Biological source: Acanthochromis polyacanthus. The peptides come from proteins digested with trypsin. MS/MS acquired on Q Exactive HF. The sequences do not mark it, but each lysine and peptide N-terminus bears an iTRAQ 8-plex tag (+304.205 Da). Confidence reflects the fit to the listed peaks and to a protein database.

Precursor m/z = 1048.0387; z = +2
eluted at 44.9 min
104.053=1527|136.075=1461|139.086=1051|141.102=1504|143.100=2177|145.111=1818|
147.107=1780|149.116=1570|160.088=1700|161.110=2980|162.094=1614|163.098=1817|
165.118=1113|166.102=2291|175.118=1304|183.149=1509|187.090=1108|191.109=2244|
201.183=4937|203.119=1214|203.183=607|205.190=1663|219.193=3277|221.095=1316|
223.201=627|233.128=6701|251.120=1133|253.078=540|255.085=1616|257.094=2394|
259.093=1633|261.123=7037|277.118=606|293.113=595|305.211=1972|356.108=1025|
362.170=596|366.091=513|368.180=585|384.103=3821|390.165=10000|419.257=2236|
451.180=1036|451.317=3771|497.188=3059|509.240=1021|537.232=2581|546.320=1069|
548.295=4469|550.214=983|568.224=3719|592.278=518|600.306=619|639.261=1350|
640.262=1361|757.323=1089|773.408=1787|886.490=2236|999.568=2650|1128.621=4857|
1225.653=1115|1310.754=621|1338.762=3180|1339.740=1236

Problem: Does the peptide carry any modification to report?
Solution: Negative.

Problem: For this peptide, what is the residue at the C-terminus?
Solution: Alanine, i.e. A.

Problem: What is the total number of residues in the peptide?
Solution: Residue count: 15.

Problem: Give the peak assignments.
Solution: 104.05 = imm M, 136.08 = imm Y, 221.10 = y2, 305.21 = intact tag, 390.17 = int(PYE), 419.26 = b1, 537.23 = int(PYEF), 548.30 = b2, 600.31 = int(PIPYE), 757.32 = y6, 773.41 = b4, 886.49 = b5, 999.57 = b6, 1128.62 = b7, 1225.65 = b8, 1310.75 = a9, 1338.76 = b9

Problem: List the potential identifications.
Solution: {"NEPQLLEPIPYEFMA": "99%"}